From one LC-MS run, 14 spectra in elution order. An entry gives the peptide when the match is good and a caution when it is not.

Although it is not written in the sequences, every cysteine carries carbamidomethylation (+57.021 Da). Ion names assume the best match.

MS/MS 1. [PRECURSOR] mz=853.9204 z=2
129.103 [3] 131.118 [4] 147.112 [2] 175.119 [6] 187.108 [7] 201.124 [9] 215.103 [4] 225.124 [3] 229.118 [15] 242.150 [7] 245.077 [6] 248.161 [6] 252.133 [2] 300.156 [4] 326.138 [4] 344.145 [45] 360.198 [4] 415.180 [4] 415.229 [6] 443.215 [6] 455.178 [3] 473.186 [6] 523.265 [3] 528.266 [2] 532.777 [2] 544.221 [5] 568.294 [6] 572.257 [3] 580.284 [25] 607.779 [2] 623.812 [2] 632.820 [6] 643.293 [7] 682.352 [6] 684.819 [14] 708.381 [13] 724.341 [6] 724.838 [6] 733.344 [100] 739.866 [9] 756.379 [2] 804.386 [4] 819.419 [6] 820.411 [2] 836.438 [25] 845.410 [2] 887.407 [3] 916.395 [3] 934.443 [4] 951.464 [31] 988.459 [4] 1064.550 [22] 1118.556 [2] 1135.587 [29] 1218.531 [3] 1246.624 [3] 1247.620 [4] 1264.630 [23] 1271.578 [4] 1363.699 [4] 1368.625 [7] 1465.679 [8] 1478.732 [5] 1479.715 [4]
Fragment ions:
ion	m/z
y1 +R	175.119
y3 +NA	360.198
y4 +Y	523.265
y5 +G	580.284
y6 +K	708.381
y7 +Q	836.438
y8 +D	951.464
y9 +L	1064.550
y9++	532.777
y10 +A	1135.587
y10++	568.294
y11 +E	1264.630
y11++	632.820
y12 +V	1363.699
y12++	682.352
y13 +D	1478.732
y13++	739.866
y14++ +E	804.386
b2 +VE	229.118
b3 +D	344.145
b4 +V	443.215
b5 +E	572.257
b6 +A	643.293
b7 +L	756.379
y7-NH3	819.419
y8-NH3	934.443
y10-NH3	1118.556
y11-H2O	1246.624
y11-H2O++	623.812
b3-H2O	326.138
a2	201.124
p-NH3++	845.410
internal DV-CO	187.108
internal DV	215.103
internal ED	245.077
internal VEA	300.156
internal DVEA	415.180
internal EDVE	473.186
y11-H2O 13C	1247.620
Match: VEDVEALDQKGYNAR (99%)
Explained intensity: 64%
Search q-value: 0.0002

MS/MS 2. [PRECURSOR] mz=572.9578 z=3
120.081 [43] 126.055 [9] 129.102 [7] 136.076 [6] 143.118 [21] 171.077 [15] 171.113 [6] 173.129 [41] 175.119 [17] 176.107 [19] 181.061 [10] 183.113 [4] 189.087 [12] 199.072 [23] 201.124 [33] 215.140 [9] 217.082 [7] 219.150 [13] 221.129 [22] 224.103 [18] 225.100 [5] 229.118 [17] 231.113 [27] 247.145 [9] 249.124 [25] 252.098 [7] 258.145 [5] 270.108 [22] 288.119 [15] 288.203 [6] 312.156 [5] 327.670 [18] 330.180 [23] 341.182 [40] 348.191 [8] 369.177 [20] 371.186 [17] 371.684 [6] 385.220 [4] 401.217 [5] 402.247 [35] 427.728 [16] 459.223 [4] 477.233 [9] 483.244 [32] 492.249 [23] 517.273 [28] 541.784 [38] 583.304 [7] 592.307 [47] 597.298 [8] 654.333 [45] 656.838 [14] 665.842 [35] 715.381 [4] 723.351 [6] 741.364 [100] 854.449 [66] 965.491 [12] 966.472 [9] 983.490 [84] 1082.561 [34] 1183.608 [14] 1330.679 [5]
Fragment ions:
ion	m/z
y1 +R	175.119
y2 +I	288.203
y3 +N	402.247
y4 +D	517.273
y5 +H	654.333
y5++	327.670
y6 +S	741.364
y6++	371.186
y7 +L	854.449
y7++	427.728
y8 +E	983.490
y8++	492.249
y9 +V	1082.561
y9++	541.784
y10 +T	1183.608
y10++	592.307
y11 +F	1330.679
y11++	665.842
y12++ +V	715.381
b2 +ES	217.082
b3 +A	288.119
y3-NH3	385.220
y6-H2O	723.351
y8-NH3	966.472
y8-H2O++	483.244
y10-H2O++	583.304
y11-H2O++	656.838
b2-H2O	199.072
b3-H2O	270.108
b4-H2O	369.177
a2	189.087
internal AV-CO	143.118
internal AV	171.113
internal TV-CO	173.129
internal TV-H2O	183.113
internal TV	201.124
internal VF-CO	219.150
internal FT-CO	221.129
internal SH	225.100
internal VE	229.118
internal FT-H2O	231.113
internal VF	247.145
internal FT	249.124
internal SAV	258.145
internal VFT-H2O	330.180
internal VFT	348.191
internal FTVE	477.233
Imm-F	120.081
Match: ESAVFTVELSHDNIR (99%)
Explained intensity: 86%
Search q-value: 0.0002

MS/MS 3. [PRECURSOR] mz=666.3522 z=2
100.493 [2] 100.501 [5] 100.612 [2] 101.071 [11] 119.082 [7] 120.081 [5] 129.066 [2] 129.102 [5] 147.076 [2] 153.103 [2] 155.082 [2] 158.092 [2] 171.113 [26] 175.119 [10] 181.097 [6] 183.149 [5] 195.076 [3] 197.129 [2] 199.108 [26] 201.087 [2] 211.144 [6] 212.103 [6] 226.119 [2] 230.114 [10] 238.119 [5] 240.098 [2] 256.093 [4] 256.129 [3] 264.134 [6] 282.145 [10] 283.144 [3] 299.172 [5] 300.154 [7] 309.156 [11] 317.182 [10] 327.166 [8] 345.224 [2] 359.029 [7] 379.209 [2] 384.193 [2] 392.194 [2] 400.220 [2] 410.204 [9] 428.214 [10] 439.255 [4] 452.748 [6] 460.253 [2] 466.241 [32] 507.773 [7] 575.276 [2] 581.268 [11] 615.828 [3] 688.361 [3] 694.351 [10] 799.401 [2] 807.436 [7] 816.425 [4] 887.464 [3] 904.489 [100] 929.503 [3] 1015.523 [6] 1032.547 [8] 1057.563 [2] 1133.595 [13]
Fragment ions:
ion	m/z
y1 +R	175.119
y3 +GF	379.209
y4 +S	466.241
y5 +D	581.268
y6 +L	694.351
y7 +L	807.436
y8 +P	904.489
y8++	452.748
y9 +Q	1032.547
y10 +T	1133.595
y11++ +P	615.828
b2 +TP	199.108
b3 +T	300.154
b4 +Q	428.214
y1-NH3	158.092
y8-NH3	887.464
y9-NH3	1015.523
y9-H2O++	507.773
b2-H2O	181.097
b3-H2O	282.145
b4-H2O	410.204
a2	171.113
a4	400.220
internal PL-CO	183.149
internal PL	211.144
internal TQ-H2O	212.103
internal QP	226.119
internal TQ	230.114
internal PTQ-H2O	309.156
internal PTQ	327.166
internal PLLD	439.255
Imm-Q	101.071
Imm-F	120.081
Match: TPTQPLLDSGFR (99%)
Explained intensity: 79%
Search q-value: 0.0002

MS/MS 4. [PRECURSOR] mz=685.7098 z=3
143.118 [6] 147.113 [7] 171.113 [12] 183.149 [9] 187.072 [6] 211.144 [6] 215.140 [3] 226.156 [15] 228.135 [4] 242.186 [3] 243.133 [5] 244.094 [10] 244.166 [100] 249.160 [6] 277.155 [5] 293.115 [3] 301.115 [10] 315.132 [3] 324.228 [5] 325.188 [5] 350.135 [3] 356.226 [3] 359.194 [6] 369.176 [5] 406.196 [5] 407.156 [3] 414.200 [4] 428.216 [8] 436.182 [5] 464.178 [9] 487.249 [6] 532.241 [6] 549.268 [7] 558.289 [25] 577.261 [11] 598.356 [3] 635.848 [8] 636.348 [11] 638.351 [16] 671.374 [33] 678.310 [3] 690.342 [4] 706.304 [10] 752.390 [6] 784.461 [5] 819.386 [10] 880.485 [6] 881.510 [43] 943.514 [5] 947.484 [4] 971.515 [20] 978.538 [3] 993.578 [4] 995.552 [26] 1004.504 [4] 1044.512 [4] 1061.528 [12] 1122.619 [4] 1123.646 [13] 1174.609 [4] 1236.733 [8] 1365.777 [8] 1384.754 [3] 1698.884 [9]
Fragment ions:
ion	m/z
y1 +K	147.113
y2 +P	244.166
y3 +D	359.194
y4 +Q	487.249
y5 +A	558.289
y6 +I	671.374
y7 +I	784.461
y8 +P	881.510
y9 +N	995.552
y10 +K	1123.646
y11 +L	1236.733
y12 +E	1365.777
y18++	971.515
b2 +IG	171.113
b3 +G	228.135
b5 +GE	414.200
b6 +Y	577.261
b7 +I	690.342
b8 +E	819.386
b11 +LKN	1174.609
b13 +PI	1384.754
y2-H2O	226.156
y9-NH3	978.538
a2	143.118
a6	549.268
internal PI-CO	183.149
internal GE	187.072
internal PI	211.144
internal IE-CO	215.140
internal LK	242.186
internal IE	243.133
internal QD	244.094
internal YI-CO	249.160
internal YI	277.155
internal EY	293.115
internal GGGE	301.115
internal AQD	315.132
internal PII	324.228
internal NPI	325.188
internal GEY	350.135
internal EYI	406.196
internal GGEY	407.156
internal IAQD	428.216
internal PIIAQD	638.351
Match: IGGGEYIELKNPIIAQDPK (99%)
Explained intensity: 80%
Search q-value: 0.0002

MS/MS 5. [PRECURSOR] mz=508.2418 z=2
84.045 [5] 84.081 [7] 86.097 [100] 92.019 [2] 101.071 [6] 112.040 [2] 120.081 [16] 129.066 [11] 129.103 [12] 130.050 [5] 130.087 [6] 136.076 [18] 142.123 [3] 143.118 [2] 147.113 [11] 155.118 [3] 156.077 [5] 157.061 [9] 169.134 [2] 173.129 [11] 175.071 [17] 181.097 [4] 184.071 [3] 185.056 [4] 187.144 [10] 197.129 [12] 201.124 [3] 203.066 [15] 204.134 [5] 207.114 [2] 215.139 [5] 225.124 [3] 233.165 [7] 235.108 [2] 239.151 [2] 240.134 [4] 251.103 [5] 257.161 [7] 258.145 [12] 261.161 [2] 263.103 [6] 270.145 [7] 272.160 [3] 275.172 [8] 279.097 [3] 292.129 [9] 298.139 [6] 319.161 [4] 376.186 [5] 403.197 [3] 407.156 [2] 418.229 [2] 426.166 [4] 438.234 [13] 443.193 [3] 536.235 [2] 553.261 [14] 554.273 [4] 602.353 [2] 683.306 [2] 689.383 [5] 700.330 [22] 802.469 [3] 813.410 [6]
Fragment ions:
ion	m/z
y1 +K	147.113
y4 +ENY	553.261
y5 +F	700.330
y6 +L	813.410
b2 +DS	203.066
y1-H2O	129.103
y1-NH3	130.087
y4-NH3	536.235
y5-NH3	683.306
b2-H2O	185.056
b3-H2O	298.139
a2	175.071
internal SL-CO	173.129
internal SL	201.124
internal LF-CO	233.165
internal LF	261.161
internal ENY	407.156
Imm-E-H2O	84.045
Imm-K-NH3	84.081
Imm-L/I	86.097
Imm-F	120.081
Imm-Y	136.076
Match: DSLFENYK (70%); alternatively DLSFENYK (5%)

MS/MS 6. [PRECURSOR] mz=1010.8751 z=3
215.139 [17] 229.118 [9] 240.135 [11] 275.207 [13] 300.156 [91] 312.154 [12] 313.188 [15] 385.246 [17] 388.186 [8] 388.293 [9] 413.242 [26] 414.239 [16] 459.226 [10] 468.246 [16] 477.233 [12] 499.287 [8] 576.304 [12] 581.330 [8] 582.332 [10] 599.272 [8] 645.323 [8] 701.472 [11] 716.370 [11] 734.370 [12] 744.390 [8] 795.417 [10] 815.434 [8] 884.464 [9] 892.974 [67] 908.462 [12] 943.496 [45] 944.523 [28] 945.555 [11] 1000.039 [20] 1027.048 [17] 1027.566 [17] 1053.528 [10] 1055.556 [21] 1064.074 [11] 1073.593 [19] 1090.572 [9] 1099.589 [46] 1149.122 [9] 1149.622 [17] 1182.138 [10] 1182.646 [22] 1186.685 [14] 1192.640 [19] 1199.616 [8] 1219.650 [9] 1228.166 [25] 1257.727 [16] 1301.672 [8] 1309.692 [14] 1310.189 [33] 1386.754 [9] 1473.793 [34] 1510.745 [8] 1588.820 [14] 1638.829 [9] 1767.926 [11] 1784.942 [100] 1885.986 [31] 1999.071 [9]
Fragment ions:
ion	m/z
y2 +KK	275.207
y3 +I	388.293
y6 +ANK	701.472
y9 +ENE	1073.593
y10 +L	1186.685
y11 +A	1257.727
y12 +E	1386.754
y13 +S	1473.793
y14 +D	1588.820
y16 +PV	1784.942
y16++	892.974
y17 +T	1885.986
y17++	943.496
y18 +L	1999.071
y18++	1000.039
y19++ +Q	1064.074
y20++ +A	1099.589
y21++ +V	1149.122
y22++ +S	1192.640
y23++ +A	1228.166
y24++ +Y	1309.692
b3 +AVE	300.156
b4 +I	413.242
b5 +Y	576.304
b7 +AS	734.370
y16-NH3	1767.926
y16-NH3++	884.464
y19-NH3++	1055.556
y20-H2O++	1090.572
y23-NH3++	1219.650
b7-H2O	716.370
b8-H2O	815.434
a4	385.246
internal LT	215.139
internal VE	229.118
internal PVD	312.154
internal AQL	313.188
internal EIYA	477.233
internal PVDSEA	599.272
y21++ 13C	1149.622
y24++ 13C	1310.189
Match: AVEIYASVAQLTPVDSEALENEANKIKK (99%)
Explained intensity: 77%
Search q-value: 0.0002

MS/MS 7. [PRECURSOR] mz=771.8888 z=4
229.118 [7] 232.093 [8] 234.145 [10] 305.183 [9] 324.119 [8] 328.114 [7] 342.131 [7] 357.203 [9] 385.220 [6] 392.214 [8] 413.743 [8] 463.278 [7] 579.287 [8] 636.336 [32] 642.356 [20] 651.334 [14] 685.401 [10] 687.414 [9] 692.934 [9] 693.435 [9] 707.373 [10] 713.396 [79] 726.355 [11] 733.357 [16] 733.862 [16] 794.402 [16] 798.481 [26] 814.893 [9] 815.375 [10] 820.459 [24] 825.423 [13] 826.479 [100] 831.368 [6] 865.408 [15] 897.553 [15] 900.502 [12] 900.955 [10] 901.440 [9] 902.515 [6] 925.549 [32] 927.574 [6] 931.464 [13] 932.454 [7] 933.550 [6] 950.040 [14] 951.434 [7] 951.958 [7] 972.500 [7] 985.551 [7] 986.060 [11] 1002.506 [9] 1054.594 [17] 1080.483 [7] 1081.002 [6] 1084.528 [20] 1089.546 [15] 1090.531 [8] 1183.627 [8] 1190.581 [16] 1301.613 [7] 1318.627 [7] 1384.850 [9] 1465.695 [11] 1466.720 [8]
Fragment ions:
ion	m/z
y2 +SK	234.145
y3 +A	305.183
y4 +S	392.214
y6 +PF	636.336
y7 +A	707.373
y8 +S	794.402
y9 +H	931.464
y10 +A	1002.506
y11 +S	1089.546
y12 +T	1190.581
y13 +Q	1318.627
y14 +F	1465.695
y14++	733.357
y15++ +Y	814.893
y16++ +T	865.408
b3 +RLD	385.220
b6 +VTG	642.356
b7 +A	713.396
b7++	357.203
b8 +L	826.479
b8++	413.743
b9 +V	925.549
b9++	463.278
b10 +E	1054.594
b11 +E	1183.627
y13-NH3	1301.613
a7	685.401
a8	798.481
a9	897.553
internal LD	229.118
y14++ 13C	733.862
Match: RLDVTGALVEETATYFQTSAHSAPFSASK (99%)
Explained intensity: 64%
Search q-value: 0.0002

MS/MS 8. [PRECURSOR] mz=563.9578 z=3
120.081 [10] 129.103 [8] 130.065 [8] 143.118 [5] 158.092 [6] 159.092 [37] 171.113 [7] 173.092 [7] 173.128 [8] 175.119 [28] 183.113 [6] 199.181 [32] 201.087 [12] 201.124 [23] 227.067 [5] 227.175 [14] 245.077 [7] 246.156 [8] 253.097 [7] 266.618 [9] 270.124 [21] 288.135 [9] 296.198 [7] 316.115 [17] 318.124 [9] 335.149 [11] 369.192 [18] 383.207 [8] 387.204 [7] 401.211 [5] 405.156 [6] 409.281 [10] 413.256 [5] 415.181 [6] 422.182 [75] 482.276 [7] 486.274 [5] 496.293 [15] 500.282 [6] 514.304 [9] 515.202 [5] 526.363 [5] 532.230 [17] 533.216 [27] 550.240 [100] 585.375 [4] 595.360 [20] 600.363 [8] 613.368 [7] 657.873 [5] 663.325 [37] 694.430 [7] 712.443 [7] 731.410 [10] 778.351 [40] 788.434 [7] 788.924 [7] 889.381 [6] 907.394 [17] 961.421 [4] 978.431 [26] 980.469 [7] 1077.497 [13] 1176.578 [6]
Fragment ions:
ion	m/z
y1 +R	175.119
y2 +C	335.149
y3 +S	422.182
y4 +Q	550.240
y5 +I	663.325
y6 +D	778.351
y7 +E	907.394
y8 +A	978.431
y9 +V	1077.497
y10 +V	1176.578
b2 +LL	227.175
b3 +W	413.256
b4 +T	514.304
b5 +V	613.368
b6 +V	712.443
y1-NH3	158.092
y2-NH3	318.124
y3-NH3	405.156
y4-H2O	532.230
y4-NH3	533.216
y4-H2O++	266.618
y7-H2O	889.381
b4-H2O	496.293
b5-H2O	595.360
b6-H2O	694.430
a2	199.181
a5	585.375
internal VA-CO	143.118
internal VA	171.113
internal AE-CO	173.092
internal TV-CO	173.128
internal TV-H2O	183.113
internal AE	201.087
internal TV	201.124
internal ED-H2O	227.067
internal ED	245.077
internal WT-H2O	270.124
internal WT	288.135
internal AED	316.115
internal WTV-H2O	369.192
internal WTV	387.204
internal VAED	415.181
internal WTVV	486.274
Imm-W	159.092
Match: LLWTVVAEDIQSCR (99%)
Explained intensity: 84%
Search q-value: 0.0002

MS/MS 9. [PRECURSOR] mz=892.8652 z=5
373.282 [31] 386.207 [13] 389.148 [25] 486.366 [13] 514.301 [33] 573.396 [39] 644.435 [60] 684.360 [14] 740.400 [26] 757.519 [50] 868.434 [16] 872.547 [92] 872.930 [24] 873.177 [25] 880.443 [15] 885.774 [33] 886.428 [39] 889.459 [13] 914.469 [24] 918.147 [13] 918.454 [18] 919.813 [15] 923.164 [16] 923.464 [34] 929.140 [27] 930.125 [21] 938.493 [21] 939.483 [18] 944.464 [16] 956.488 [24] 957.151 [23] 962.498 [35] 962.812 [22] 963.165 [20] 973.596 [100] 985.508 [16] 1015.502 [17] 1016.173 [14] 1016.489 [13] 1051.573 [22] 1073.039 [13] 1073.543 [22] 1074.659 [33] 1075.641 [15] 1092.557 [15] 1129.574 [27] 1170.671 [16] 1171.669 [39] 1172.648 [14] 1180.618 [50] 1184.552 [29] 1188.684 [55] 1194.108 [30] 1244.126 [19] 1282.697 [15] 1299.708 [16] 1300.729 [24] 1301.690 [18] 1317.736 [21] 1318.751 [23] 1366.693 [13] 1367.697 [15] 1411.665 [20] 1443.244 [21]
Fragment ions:
ion	m/z
y3 +LIK	373.282
y4 +I	486.366
y5 +S	573.396
y6 +A	644.435
y7 +L	757.519
y8 +D	872.547
y9 +T	973.596
y10 +T	1074.659
y11 +N	1188.684
y12 +E	1317.736
b5	386.207
b6 +K	514.301
b8 +PE	740.400
b10 +PT	938.493
b11 +I	1051.573
b12 +E	1180.618
b13 +W	1366.693
b17++	944.464
b19++ +KE	1073.039
b20++ +L	1129.574
b22++ +QT	1244.126
b25+++ +NAL	929.140
b27+++ +VC	1015.502
y11-H2O	1170.671
y11-NH3	1171.669
y12-H2O	1299.708
p-NH3^5	889.459
internal CVE	389.148
b19++ 13C	1073.543
b13 13C	1367.697
Match: AGISGKPEPTIEWYKDDKELQTNALVCVENTTDLASILIK (99%)
Explained intensity: 57%
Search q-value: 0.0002

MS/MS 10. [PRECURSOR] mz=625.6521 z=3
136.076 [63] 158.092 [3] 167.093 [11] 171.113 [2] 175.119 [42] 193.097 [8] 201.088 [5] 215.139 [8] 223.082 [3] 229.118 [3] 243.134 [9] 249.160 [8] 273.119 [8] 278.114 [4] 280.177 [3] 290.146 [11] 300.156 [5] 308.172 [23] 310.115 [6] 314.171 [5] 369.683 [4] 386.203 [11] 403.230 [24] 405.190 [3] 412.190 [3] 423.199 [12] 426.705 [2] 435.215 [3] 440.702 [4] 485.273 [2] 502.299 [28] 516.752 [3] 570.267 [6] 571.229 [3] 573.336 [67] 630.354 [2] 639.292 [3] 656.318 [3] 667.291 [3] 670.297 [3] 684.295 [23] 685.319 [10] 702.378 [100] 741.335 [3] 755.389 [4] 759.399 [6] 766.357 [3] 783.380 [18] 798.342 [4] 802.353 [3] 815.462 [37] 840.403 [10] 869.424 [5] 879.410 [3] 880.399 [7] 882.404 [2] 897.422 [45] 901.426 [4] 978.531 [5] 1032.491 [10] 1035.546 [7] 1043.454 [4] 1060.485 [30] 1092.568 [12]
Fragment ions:
ion	m/z
y1 +R	175.119
y5	573.336
y6 +E	702.378
y7 +L	815.462
y1-NH3	158.092
Match: SVFSSADSAAHLETSPLR (60%)

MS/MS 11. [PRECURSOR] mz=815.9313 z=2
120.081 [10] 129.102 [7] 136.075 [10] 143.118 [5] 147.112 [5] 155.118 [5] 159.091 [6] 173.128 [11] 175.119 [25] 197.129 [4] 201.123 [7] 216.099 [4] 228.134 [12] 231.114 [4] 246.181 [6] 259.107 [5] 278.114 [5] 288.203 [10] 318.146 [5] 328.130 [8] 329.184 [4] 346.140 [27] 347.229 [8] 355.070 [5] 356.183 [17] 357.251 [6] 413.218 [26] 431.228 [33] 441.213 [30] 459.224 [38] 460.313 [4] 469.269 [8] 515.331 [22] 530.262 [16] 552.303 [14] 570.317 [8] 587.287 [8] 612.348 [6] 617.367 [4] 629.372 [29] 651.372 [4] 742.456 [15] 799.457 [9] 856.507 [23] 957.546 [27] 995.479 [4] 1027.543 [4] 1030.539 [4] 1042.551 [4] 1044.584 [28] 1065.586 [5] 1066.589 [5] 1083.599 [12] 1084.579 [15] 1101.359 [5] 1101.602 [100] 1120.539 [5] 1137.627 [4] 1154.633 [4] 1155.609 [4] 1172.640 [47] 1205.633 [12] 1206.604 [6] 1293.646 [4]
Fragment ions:
ion	m/z
y1 +R	175.119
y2 +L	288.203
y5 +GGL	515.331
y6 +N	629.372
y7 +L	742.456
y8 +N	856.507
y9 +T	957.546
y10 +S	1044.584
y11 +G	1101.602
y12 +A	1172.640
b2 +[Gln->pyro-Glu]-QF	259.107
b3 +S	346.140
b4 +L	459.224
b5 +A	530.262
b6 +G	587.287
y6-NH3	612.348
y10-NH3	1027.543
y11-H2O	1083.599
y11-NH3	1084.579
y12-H2O	1154.633
y12-NH3	1155.609
b3-H2O	328.130
b4-H2O	441.213
a2	231.114
a3	318.146
a4	431.228
internal SL-CO	173.128
internal SL	201.123
internal TN	216.099
internal NL	228.134
internal TNL	329.184
Imm-F	120.081
Match: [Gln->pyro-Glu]-QFSLAGSTNLNGGLLR (99%)
Explained intensity: 73%
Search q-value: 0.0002

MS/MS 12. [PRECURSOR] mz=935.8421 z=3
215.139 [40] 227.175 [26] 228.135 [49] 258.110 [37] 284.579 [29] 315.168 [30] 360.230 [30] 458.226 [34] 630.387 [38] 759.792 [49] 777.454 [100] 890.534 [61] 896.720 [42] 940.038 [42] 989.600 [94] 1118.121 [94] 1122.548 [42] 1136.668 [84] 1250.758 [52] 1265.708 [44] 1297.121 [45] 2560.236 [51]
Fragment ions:
ion	m/z
y6	630.387
y7 +F	777.454
y8 +L	890.534
y9 +V	989.600
y10 +F	1136.668
b3 +LGG	228.135
b4 +S	315.168
internal IL	227.175
internal QE	258.110
internal LFV	360.230
internal EQVT	458.226
Match: LGGSQEEQVTNAVDKLFVLFGAEILK (90%)
Explained intensity: 52%
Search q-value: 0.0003

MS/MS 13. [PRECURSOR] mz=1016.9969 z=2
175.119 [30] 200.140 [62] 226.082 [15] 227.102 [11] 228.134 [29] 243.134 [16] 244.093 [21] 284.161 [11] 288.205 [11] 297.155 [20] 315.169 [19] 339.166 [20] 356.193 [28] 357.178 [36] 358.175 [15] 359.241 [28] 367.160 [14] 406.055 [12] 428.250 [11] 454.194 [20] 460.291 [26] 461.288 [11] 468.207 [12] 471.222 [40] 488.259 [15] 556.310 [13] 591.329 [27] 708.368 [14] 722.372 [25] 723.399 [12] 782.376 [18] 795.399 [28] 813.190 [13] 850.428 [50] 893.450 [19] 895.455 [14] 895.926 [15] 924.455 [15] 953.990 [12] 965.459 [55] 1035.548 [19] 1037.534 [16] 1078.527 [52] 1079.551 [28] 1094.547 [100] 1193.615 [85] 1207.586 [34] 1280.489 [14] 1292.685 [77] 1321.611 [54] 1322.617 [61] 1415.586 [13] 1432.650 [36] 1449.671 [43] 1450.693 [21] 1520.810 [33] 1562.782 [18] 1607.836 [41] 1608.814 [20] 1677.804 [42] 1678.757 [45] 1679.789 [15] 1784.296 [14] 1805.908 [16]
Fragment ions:
ion	m/z
y1 +R	175.119
y2 +L	288.205
y3 +A	359.241
y4 +T	460.291
y5 +M	591.329
y6 +M	722.372
y7 +Q	850.428
y8 +D	965.459
y9 +I	1078.527
y10 +E	1207.586
y11 +N	1321.611
y12 +Q	1449.671
y13 +L	1562.782
y14 +D	1677.804
b2 +NL	228.134
b3 +Q	356.193
b4 +D	471.222
y12-NH3	1432.650
b3-NH3	339.166
b4-NH3	454.194
a2	200.140
internal EI	243.134
internal QD	244.093
internal LQD	357.178
y11 13C	1322.617
Match: NLQDLQNEIDQMMTALR (99%)
Explained intensity: 49%
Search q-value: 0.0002

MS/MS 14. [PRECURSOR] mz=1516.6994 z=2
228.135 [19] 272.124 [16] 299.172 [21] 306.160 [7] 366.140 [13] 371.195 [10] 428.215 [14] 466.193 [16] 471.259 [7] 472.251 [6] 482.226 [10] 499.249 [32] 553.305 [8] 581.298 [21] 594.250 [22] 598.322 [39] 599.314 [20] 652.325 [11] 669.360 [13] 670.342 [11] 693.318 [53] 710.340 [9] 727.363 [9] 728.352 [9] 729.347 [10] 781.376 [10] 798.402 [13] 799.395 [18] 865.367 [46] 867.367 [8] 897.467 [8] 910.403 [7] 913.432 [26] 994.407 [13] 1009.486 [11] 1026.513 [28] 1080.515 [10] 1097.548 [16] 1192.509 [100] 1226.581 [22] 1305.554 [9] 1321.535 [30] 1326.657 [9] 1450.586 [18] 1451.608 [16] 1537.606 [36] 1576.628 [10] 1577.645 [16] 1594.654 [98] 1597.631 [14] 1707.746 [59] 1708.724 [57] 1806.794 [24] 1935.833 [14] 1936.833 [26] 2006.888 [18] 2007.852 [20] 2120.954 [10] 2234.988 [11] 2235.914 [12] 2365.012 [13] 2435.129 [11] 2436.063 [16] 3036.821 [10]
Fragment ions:
ion	m/z
y2 +MR	306.160
y3 +C	466.193
y4 +Q	594.250
y5 +V	693.318
y7 +GD	865.367
y8 +E	994.407
y10 +PT	1192.509
y11 +E	1321.535
y12 +E	1450.586
y14 +GS	1594.654
y15 +L	1707.746
y16 +V	1806.794
y17 +E	1935.833
y18 +A	2006.888
y20 +DL	2234.988
b2 +NL	228.135
b3 +A	299.172
b4 +E	428.215
b5 +A	499.249
b6 +V	598.322
b7 +A	669.360
b8 +E	798.402
b9 +D	913.432
b10 +L	1026.513
b11 +A	1097.548
b12 +E	1226.581
y14-H2O	1576.628
y14-NH3	1577.645
b5-NH3	482.226
b6-NH3	581.298
b7-NH3	652.325
b8-NH3	781.376
b10-NH3	1009.486
b11-NH3	1080.515
a5	471.259
internal AEA	272.124
internal AEAV	371.195
y17 13C	1936.833
Match: NLAEAVAEDLAEVLGSEEPTEGDVQCMR (99%)
Explained intensity: 72%
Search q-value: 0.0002

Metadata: The biological source of the sample is Sus scrofa domesticus. Porcine hearts decellularized and processed to ECM hydrogel; bottom-up proteomics digestion; LC-MS/MS on Q Exactive HF. Sample conditions: material: decellularized heart extracellular matrix hydrogel. Proteins were digested with trypsin. How were the spectra acquired? On Q Exactive HF, using HCD.